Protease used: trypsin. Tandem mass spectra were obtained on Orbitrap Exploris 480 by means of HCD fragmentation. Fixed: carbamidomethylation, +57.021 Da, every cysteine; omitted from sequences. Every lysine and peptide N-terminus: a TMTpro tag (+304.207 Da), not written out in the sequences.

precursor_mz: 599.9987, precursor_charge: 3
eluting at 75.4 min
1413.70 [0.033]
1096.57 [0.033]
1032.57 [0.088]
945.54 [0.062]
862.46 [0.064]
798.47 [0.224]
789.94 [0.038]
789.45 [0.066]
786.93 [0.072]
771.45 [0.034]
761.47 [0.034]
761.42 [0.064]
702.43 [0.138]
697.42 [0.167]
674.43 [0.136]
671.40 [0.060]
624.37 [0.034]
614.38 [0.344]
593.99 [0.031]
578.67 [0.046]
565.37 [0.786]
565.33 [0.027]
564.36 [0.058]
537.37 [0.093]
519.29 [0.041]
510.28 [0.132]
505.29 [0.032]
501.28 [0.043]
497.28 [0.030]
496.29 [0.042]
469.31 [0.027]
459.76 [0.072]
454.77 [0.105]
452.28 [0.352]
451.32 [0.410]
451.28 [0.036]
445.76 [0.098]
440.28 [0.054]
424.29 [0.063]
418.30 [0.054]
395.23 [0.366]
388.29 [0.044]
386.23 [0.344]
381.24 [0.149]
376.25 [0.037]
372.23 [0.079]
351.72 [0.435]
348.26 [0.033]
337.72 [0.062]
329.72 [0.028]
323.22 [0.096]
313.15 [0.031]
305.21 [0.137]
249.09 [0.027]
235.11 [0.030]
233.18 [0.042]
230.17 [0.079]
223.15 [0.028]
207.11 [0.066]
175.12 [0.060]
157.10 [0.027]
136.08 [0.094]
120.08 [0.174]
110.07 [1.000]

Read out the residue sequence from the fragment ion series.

The uncharged mass of the precursor at m/z 599.9987 (3+) is 1796.974 Da.

We read the y series from the C-terminus, starting from water plus a proton (19.018):
y1 451.32: +432.30 = K(+304.21)
y2 614.38: +163.06 = Y
y3 761.42: +147.04 = M(+15.99)
y4 862.46: +101.04 = T
y6 1096.57: +234.11 = maybe A + Y, or F + S, or H + P; order not shown
Gap between the last y ion and the whole peptide (MH+): 701.41 = residues not identified by this step

b ions: N-terminus first, starting mass one proton (1.007):
b1 452.28: +451.27 = F with the terminal +304.21
b2 565.37: +113.09 = L/I
b3 702.43: +137.06 = H
b4 789.45: +87.02 = S

Joining the ladders at b 789.45 and y 862.46: 147.08 = F

This spectrum was matched to FLHSFTM[Oxidation]YK, which has a computed mass of 1796.978 Da. These steps cannot tell L from I.

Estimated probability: 99%
Interpreted peaks:
* 110.07 = Imm-H
* 120.08 = Imm-F
* 136.08 = Imm-Y
* 207.11 = SF-CO internal
* 235.11 = SF internal
* 249.09 = TM[Oxidation] internal
* 305.21 = intact tag
* 351.72 = b3++
* 386.23 = b4-H2O++
* 395.23 = b4++
* 424.29 = a1
* 451.32 = y1
* 452.28 = b1
* 459.76 = b5-H2O++
* 510.28 = b6-H2O++
* 519.29 = b6++
* 537.37 = a2
* 565.37 = b2
* 578.67 = p-CH4SO+++
* 593.99 = p-H2O+++
* 614.38 = y2
* 674.43 = a3
* 697.42 = y3-CH4SO
* 702.43 = b3
* 761.42 = y3
* 761.47 = a4
* 771.45 = b4-H2O
* 789.45 = b4
* 798.47 = y4-CH4SO
* 862.46 = y4
* 945.54 = y5-CH4SO
* 1032.57 = y6-CH4SO
* 1096.57 = y6